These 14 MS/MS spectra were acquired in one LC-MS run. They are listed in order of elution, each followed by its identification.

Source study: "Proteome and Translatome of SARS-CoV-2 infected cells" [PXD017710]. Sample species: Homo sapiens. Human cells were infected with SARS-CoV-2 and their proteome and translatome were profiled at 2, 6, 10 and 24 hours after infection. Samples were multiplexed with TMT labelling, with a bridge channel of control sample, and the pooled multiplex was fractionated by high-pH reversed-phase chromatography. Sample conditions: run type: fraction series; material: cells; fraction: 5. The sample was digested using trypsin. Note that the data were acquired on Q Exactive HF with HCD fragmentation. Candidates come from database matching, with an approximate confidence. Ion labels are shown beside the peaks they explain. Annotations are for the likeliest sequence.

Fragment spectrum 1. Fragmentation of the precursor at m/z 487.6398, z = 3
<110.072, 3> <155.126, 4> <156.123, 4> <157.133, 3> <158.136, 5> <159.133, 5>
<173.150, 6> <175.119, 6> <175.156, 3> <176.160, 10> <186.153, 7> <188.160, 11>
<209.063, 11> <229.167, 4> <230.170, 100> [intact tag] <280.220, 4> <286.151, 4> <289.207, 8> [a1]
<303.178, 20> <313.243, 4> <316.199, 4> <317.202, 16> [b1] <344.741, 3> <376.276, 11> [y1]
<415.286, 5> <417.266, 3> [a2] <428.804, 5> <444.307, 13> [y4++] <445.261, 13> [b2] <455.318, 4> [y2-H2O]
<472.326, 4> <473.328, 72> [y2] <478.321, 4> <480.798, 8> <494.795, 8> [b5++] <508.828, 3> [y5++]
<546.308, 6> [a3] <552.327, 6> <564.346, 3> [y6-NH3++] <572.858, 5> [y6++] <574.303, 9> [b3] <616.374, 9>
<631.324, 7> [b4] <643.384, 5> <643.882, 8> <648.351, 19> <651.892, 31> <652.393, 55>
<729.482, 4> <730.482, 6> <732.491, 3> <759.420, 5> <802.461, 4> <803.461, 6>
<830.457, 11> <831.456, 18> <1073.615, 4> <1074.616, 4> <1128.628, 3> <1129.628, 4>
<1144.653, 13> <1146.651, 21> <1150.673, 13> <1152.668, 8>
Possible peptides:
1) (tmt)-SQEGK(tmt)PK(tmt) (confidence 99%)
Modified residues: a TMT 6/10/11-plex tag on the N-terminus, a TMT 6/10/11-plex tag on K5 and a TMT 6/10/11-plex tag on K7 | Source protein: Calpastatin (CAST, P20810)

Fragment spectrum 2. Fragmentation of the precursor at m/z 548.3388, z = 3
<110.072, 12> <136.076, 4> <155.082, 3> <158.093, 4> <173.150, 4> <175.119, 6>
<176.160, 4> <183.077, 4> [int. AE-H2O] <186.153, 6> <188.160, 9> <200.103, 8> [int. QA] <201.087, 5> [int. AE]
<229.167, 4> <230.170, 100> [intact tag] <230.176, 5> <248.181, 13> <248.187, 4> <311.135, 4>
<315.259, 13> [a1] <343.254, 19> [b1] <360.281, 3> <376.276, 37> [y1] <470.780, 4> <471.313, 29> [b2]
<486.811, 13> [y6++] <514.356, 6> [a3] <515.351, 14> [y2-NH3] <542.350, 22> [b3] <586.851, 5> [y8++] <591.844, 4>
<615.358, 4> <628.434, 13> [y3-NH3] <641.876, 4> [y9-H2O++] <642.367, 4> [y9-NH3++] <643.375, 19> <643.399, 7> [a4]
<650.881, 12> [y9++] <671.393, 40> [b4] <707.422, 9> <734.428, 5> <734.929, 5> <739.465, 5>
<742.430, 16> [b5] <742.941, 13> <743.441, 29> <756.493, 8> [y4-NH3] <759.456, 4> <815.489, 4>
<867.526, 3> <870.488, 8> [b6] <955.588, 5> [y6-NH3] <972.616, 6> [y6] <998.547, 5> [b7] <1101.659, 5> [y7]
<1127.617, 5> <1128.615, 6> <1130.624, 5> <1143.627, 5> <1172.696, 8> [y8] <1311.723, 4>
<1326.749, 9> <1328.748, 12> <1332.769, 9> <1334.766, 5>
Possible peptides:
1) (tmt)-LQAEAQQLRK(tmt) (confidence 99%)
Modified residues: a TMT 6/10/11-plex tag on the N-terminus and a TMT 6/10/11-plex tag on K10 | Source protein: Hsp90 co-chaperone Cdc37 (CDC37, Q16543)

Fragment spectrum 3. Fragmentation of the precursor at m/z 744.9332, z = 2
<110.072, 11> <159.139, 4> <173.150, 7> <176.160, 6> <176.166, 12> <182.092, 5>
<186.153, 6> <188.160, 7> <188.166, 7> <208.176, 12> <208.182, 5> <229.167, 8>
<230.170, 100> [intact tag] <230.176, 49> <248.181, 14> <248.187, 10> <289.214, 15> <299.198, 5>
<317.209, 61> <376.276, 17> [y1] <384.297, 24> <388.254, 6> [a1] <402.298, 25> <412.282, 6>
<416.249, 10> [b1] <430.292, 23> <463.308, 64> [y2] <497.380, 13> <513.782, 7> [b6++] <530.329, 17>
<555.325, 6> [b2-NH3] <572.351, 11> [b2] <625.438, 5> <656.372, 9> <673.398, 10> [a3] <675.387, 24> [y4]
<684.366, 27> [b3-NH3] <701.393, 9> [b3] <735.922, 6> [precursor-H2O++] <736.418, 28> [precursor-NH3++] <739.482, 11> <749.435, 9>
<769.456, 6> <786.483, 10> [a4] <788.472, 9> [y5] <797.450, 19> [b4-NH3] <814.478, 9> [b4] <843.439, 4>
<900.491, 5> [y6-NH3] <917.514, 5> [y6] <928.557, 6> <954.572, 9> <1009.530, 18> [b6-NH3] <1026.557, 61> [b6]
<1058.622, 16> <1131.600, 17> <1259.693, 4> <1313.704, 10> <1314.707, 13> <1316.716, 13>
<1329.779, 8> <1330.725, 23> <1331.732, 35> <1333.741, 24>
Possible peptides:
1) (tmt)-WRELPDSK(tmt) (confidence 99%)
Modified residues: a TMT 6/10/11-plex tag on the N-terminus and a TMT 6/10/11-plex tag on K8 | Source protein: Transcription factor A, mitochondrial (TFAM, Q00059)

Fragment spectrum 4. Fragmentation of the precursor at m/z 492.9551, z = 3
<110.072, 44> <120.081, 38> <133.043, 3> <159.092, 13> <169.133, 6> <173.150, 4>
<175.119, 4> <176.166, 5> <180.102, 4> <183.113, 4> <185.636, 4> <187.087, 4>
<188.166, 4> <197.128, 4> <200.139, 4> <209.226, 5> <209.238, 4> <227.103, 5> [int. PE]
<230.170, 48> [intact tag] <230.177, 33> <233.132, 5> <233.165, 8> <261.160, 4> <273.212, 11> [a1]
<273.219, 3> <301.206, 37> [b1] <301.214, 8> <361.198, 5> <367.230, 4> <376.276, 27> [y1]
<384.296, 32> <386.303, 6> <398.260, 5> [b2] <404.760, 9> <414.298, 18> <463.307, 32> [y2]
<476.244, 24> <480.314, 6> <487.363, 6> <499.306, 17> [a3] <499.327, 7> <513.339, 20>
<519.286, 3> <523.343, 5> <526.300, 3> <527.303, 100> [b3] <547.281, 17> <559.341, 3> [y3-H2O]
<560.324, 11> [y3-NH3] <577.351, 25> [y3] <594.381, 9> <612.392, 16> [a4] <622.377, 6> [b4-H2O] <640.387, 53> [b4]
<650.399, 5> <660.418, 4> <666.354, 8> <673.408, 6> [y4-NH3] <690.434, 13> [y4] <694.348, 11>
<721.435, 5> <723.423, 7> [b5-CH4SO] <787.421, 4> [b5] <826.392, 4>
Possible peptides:
1) (tmt)-APEIM(ox)LNSK(tmt) (confidence 99%)
Modified residues: a TMT 6/10/11-plex tag on the N-terminus, oxidation on M5 and a TMT 6/10/11-plex tag on K9

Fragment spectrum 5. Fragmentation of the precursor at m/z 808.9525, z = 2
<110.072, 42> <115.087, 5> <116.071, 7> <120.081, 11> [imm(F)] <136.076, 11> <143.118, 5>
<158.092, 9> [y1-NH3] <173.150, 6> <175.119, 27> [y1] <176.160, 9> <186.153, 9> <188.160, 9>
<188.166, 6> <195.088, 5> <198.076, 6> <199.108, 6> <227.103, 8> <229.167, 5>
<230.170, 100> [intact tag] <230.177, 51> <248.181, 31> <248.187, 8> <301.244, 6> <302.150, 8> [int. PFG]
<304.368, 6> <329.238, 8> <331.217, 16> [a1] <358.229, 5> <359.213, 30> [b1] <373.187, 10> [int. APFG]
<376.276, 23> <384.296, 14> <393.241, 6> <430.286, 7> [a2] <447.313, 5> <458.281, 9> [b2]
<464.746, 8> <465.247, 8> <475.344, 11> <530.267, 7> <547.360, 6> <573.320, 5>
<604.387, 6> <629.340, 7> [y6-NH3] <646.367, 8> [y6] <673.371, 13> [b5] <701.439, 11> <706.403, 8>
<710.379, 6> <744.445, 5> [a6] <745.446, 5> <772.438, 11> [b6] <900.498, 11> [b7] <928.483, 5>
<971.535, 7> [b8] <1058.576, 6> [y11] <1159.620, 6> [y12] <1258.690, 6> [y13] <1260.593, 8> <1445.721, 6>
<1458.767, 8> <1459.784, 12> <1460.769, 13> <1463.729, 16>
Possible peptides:
1) (tmt)-EVTGGVQAPFGAVR (confidence 99%)
Modified residues: a TMT 6/10/11-plex tag on the N-terminus | Source protein: Doublecortin domain-containing protein 2 (DCDC2, Q9UHG0)

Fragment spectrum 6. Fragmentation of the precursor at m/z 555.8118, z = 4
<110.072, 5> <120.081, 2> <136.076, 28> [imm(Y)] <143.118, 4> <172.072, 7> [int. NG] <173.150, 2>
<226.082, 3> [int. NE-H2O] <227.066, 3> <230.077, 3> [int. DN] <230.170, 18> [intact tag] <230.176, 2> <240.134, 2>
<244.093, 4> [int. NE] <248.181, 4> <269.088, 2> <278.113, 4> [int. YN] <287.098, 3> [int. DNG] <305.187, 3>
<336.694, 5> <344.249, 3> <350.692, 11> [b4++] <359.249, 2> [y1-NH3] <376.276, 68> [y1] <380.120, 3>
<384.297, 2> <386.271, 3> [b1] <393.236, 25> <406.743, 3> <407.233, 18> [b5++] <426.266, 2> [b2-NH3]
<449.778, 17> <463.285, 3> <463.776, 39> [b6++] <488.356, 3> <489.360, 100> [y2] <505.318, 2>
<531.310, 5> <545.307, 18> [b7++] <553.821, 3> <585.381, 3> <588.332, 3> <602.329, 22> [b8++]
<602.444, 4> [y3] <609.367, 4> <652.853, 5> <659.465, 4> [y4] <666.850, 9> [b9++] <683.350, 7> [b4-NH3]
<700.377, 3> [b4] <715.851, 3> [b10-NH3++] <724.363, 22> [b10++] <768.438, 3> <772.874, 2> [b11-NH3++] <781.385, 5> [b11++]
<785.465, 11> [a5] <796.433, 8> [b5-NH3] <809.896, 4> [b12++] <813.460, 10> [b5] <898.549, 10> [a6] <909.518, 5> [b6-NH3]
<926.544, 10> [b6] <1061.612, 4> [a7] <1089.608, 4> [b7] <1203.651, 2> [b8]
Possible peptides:
1) (tmt)-RGPC(cam)IIYNEDNGIIK(tmt) (confidence 99%)
Modified residues: a TMT 6/10/11-plex tag on the N-terminus, carbamidomethylation on C4 and a TMT 6/10/11-plex tag on K15 | Source protein: Large ribosomal subunit protein uL4 (RPL4, P36578)

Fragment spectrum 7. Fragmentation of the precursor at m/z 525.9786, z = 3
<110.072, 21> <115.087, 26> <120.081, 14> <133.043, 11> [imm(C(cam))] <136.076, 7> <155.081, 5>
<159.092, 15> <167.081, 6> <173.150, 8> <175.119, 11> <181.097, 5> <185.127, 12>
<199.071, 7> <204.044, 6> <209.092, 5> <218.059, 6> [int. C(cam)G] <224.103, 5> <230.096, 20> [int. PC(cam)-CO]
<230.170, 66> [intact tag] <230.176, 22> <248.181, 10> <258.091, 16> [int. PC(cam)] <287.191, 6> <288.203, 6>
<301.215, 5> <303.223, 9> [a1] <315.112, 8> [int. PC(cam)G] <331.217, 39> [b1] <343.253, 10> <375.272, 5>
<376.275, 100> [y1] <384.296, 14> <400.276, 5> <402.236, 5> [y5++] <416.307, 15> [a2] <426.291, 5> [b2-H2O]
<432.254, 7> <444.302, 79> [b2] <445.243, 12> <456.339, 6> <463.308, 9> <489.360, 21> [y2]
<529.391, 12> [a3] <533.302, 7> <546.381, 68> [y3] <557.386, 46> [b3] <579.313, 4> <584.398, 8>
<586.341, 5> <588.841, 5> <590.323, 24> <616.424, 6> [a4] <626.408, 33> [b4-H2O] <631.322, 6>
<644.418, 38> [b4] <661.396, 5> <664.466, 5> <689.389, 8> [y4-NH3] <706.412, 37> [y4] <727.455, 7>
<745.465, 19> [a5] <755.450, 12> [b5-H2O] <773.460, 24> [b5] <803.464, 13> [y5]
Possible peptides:
1) (tmt)-TLISEPC(cam)GIK(tmt) (confidence 99%)
Modified residues: a TMT 6/10/11-plex tag on the N-terminus, carbamidomethylation on C7 and a TMT 6/10/11-plex tag on K10 | Source protein: Protein arginine N-methyltransferase 3 (PRMT3, O60678)

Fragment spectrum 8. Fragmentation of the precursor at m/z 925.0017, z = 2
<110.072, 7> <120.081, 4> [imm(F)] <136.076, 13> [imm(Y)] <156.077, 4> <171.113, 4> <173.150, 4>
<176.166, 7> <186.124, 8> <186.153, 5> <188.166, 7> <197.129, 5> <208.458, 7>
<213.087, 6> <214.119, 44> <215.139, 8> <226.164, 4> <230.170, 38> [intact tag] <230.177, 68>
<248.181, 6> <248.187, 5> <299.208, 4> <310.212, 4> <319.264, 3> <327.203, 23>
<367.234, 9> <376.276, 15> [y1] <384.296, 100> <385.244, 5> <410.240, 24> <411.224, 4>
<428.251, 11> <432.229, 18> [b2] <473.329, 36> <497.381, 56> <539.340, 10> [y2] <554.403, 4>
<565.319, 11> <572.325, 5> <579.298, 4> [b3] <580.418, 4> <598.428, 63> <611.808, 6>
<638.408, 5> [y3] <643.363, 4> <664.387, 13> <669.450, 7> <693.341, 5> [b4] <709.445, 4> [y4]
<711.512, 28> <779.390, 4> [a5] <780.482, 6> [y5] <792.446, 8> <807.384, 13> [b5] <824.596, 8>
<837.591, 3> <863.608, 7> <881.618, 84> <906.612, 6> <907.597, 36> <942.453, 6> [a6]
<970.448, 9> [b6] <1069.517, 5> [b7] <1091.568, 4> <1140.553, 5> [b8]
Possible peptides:
1) (tmt)-SDFNNYVAAVYK(tmt) (confidence 90%)
Modified residues: a TMT 6/10/11-plex tag on the N-terminus and a TMT 6/10/11-plex tag on K12 | Source protein: Phospholipid phosphatase 2 (PLPP2, O43688)

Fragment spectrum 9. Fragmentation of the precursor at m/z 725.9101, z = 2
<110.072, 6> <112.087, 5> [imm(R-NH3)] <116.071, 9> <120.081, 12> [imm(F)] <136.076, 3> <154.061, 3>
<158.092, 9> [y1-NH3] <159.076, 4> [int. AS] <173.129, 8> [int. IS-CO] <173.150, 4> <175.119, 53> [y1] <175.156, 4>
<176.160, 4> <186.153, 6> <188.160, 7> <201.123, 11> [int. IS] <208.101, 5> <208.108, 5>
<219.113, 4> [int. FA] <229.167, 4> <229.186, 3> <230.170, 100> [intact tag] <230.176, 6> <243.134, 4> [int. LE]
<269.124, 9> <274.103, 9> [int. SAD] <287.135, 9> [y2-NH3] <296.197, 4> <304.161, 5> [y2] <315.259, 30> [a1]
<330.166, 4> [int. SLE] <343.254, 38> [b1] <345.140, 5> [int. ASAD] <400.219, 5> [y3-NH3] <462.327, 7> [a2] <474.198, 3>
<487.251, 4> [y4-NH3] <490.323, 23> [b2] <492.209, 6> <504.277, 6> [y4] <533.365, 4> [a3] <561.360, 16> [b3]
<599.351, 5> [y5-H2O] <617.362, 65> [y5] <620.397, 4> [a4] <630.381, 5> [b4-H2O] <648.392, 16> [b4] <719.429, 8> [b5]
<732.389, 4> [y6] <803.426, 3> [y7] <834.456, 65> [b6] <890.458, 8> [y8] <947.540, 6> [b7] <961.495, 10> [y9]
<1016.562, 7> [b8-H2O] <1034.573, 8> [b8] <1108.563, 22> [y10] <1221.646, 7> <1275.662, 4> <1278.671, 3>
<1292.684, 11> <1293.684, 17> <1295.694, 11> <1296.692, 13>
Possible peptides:
1) (tmt)-LFASADISLER (confidence 99%)
Modified residues: a TMT 6/10/11-plex tag on the N-terminus | Source protein: Gasdermin-E (GSDME, O60443)

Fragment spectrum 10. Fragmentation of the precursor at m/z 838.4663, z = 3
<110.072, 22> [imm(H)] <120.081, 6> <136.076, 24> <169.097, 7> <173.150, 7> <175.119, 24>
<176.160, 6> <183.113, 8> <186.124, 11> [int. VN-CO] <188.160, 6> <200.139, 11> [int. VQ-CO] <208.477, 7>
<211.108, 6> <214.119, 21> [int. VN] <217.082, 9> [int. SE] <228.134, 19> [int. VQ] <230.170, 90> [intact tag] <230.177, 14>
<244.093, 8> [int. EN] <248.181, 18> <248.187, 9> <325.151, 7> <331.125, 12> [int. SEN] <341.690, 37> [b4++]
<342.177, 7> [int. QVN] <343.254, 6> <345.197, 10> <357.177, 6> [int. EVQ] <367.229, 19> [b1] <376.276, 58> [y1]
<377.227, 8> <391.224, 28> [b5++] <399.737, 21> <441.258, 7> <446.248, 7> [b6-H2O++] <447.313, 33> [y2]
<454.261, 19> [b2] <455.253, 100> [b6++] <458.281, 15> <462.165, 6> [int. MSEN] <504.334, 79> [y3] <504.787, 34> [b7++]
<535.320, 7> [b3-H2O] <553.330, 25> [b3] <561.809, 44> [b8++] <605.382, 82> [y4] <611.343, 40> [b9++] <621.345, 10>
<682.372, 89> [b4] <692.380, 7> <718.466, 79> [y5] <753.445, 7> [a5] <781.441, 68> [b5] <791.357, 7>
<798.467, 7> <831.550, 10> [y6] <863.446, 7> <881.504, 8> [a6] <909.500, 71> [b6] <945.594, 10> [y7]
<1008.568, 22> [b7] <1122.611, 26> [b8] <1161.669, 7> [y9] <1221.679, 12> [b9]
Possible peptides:
1) (tmt)-HSVEVQVNVMSENILTGAK(tmt) (confidence 99%)
Modified residues: a TMT 6/10/11-plex tag on the N-terminus and a TMT 6/10/11-plex tag on K19 | Source protein: Cytosolic acyl coenzyme A thioester hydrolase (ACOT7, O00154)

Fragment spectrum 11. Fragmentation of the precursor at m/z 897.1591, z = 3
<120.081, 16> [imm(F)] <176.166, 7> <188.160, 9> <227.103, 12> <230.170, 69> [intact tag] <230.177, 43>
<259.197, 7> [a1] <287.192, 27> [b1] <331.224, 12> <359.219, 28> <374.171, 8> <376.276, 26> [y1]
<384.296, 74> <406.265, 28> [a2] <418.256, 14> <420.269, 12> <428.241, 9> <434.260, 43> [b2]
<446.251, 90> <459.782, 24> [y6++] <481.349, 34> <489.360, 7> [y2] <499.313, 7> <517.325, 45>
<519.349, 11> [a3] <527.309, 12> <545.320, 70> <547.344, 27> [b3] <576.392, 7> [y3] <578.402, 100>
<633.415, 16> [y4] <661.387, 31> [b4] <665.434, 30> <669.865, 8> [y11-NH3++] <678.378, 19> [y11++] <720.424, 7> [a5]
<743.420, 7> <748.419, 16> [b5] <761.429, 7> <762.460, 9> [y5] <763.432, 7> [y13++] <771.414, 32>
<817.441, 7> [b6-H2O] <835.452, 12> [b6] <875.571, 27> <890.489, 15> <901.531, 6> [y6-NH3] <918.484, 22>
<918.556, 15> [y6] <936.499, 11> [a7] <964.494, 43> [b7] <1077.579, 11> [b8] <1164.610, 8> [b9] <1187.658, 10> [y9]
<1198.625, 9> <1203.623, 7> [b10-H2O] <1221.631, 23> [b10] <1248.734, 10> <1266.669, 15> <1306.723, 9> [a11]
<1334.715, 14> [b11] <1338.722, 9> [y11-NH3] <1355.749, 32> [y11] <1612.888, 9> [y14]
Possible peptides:
1) (tmt)-GFLNSSELSGLPAGPDREGSLK(tmt) (confidence 99%)
Modified residues: a TMT 6/10/11-plex tag on the N-terminus and a TMT 6/10/11-plex tag on K22 | Source protein: Elongation factor Ts, mitochondrial (TSFM, P43897)

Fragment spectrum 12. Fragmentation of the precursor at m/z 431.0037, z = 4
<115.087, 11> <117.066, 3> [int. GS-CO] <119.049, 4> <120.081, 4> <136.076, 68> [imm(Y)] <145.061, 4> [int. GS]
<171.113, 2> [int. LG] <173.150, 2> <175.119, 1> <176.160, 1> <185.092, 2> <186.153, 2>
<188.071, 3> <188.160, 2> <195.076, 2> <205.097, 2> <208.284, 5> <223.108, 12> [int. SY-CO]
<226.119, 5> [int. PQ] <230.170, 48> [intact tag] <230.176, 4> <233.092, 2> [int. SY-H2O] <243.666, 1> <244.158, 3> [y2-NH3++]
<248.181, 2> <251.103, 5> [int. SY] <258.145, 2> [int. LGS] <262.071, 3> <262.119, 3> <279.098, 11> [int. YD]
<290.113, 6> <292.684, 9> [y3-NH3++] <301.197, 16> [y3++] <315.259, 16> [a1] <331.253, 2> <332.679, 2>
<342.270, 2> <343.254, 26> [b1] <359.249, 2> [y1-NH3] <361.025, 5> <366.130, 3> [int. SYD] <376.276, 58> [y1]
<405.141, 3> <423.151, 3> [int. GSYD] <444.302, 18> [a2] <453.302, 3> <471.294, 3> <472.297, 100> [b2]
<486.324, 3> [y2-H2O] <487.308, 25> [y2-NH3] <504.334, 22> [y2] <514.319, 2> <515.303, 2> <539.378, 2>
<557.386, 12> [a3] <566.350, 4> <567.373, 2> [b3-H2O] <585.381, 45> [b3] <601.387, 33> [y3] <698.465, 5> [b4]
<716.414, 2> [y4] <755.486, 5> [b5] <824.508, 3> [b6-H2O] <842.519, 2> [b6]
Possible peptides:
1) (tmt)-IELLGSYDPQK(tmt) (confidence 99%)
Modified residues: a TMT 6/10/11-plex tag on the N-terminus and a TMT 6/10/11-plex tag on K11 | Source protein: Low molecular weight phosphotyrosine protein phosphatase (ACP1, P24666)

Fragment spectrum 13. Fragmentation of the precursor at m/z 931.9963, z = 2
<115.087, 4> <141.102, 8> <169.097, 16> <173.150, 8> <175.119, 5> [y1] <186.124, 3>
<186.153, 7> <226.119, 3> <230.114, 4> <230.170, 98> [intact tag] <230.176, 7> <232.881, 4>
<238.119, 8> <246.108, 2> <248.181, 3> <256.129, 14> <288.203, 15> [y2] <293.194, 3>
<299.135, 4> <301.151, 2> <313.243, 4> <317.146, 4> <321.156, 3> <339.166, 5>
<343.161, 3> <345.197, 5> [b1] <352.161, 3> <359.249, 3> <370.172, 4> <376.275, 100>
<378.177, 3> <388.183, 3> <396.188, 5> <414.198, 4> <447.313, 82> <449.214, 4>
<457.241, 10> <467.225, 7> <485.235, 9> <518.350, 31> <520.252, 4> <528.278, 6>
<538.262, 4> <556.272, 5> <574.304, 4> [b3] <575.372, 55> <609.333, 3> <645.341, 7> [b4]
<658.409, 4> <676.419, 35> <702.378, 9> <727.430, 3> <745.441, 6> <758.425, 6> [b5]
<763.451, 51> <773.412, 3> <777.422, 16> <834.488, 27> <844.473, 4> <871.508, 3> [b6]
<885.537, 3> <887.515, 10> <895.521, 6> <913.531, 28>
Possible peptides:
1) (tmt)-DTQALLSATQAMDLR (confidence 90%)
Modified residues: a TMT 6/10/11-plex tag on the N-terminus | Source protein: Solute carrier family 26 member 6 (SLC26A6, Q9BXS9)

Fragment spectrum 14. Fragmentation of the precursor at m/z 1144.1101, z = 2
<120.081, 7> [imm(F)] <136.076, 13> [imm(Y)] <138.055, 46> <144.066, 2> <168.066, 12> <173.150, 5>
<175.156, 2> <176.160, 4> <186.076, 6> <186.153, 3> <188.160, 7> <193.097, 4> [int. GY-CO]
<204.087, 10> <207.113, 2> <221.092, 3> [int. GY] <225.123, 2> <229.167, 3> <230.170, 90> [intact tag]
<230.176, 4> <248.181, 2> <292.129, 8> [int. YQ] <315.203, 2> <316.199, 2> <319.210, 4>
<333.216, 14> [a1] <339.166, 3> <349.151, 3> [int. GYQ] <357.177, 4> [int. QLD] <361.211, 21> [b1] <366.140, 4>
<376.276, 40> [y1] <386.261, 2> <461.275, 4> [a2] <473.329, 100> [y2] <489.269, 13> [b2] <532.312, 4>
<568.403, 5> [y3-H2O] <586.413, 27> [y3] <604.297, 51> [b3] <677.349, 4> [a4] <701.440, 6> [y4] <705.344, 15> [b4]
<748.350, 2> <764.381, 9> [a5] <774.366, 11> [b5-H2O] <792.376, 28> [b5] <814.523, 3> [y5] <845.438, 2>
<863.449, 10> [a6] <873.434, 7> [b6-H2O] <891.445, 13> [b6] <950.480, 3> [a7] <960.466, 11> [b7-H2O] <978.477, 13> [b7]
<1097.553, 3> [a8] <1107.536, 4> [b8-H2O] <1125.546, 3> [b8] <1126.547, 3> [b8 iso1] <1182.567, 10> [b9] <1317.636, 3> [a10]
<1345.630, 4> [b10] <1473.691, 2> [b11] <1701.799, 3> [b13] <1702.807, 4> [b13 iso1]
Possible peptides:
1) (tmt)-MQDTSVSFGYQLDLPK(tmt) (confidence 99%)
Modified residues: a TMT 6/10/11-plex tag on the N-terminus and a TMT 6/10/11-plex tag on K16 | Source protein: Mitochondrial import receptor subunit TOM40 homolog (TOMM40, O96008)